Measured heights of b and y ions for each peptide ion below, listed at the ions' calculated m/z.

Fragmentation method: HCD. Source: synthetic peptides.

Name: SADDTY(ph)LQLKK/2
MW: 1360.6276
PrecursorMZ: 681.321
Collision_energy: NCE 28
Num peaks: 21
147.113 21 y1
159.076 47 b2
274.103 23 b3
275.208 21 y2
388.292 11 y3
389.130 11 b4
487.260 17 y7++
490.178 8 b5
516.350 10 y4
544.773 27 y8++
602.286 100 y9++
629.434 21 y5
637.805 31 y10++
733.208 3 b6
846.292 4 b7
872.464 35 y6
973.512 37 y7
974.350 3 b8
1087.434 4 b9
1088.539 42 y8
1203.566 56 y9

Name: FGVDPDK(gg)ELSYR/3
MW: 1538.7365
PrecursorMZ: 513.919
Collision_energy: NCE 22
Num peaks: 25
175.119 3 y1
205.097 18 b2
269.653 2 y4++
304.166 9 b3
338.182 5 y2
419.193 42 b4
425.214 38 y3
437.209 4 b7++
455.243 15 y6++
501.730 10 b8++
512.757 2 y7++
516.245 2 b5
538.298 28 y4
558.272 6 b9++
561.283 100 y8++
601.788 2 b10++
618.796 38 y9++
631.272 7 b6
667.341 17 y5
668.331 32 y10++
696.841 55 y11++
873.410 3 b7
909.479 2 y6
1002.453 7 b8
1121.559 1 y8

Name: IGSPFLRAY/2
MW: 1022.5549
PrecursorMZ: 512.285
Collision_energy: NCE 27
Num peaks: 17
171.113 27 b2
182.081 4 y1
253.118 2 y2
258.145 19 b3
335.190 4 y5++
383.716 100 y6++
409.219 9 y3
421.748 1 b8++
427.232 28 y7++
502.266 1 b5
522.303 18 y4
669.372 26 y5
766.425 68 y6
771.451 2 b7
842.488 2 b8
853.457 20 y7
910.478 60 y8

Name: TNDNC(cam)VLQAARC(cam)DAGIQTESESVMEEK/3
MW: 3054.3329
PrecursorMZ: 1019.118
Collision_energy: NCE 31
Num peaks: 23
147.113 10 y1
216.098 37 b2
276.155 32 y2
331.125 13 b3
405.198 14 y3
445.168 29 b4
536.238 51 y4
605.198 33 b5
635.307 15 y5
702.311 13 b12++
722.339 42 y6
851.382 24 y7
938.414 71 y8
984.935 26 y17++
1020.454 29 y18++
1055.973 69 y19++
1067.456 46 y9
1120.002 35 y20++
1168.504 100 y10
1176.544 76 y21++
1226.078 32 y22++
1296.562 41 y11
1306.094 24 y23++

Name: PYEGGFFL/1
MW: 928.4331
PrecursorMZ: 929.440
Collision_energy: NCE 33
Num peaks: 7
261.123 87 b2
279.170 26 y2
390.166 100 b3
447.187 20 b4
504.209 29 b5
651.277 68 b6
798.346 13 b7

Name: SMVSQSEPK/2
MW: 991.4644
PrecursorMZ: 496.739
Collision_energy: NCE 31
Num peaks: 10
147.113 9 y1
219.080 63 b2
244.166 61 y2
318.148 7 b3
387.703 1 y7++
460.240 11 y4
588.299 10 y5
675.331 96 y6
774.399 100 y7
905.440 2 y8

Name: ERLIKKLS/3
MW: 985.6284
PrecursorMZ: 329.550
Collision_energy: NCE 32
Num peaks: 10
106.050 47 y1
286.151 100 b2
347.229 13 y3
384.758 12 b6++
399.235 41 b3
441.300 8 b7++
475.324 14 y4
512.319 14 b4
640.414 27 b5
768.509 4 b6